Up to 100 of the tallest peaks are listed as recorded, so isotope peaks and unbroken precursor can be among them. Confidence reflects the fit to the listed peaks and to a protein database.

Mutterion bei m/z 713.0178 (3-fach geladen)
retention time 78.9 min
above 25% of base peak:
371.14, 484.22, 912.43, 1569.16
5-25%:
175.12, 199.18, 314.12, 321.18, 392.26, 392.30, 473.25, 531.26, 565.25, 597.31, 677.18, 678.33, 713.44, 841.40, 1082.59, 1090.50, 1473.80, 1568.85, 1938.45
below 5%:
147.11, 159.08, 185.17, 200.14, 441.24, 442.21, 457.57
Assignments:
147.11 → y1 +K
321.18 → y3 +SS
565.25 → y5 +ED
678.33 → y6 +I
841.40 → y7 +Y
912.43 → y8 +A
314.12 → b3 +C[+39.9949]AV
371.14 → b4 +G
484.22 → b5 +L
597.31 → b6 +I
159.08 → int(GT)
Suggested sequence: C[+39.9949]AVGLIVGTGTNVAYIEDSSK
ID confidence: 70%
Runners-up: n/a
Neutral mass: 2136.032 Da

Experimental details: Sample organism: Schistosoma mansoni. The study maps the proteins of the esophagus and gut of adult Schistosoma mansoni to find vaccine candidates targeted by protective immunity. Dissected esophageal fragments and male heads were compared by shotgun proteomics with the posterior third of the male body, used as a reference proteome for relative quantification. The sample: material: esophageal fragment; time: adult, 45 days after mouse infection. enzyme=trypsin.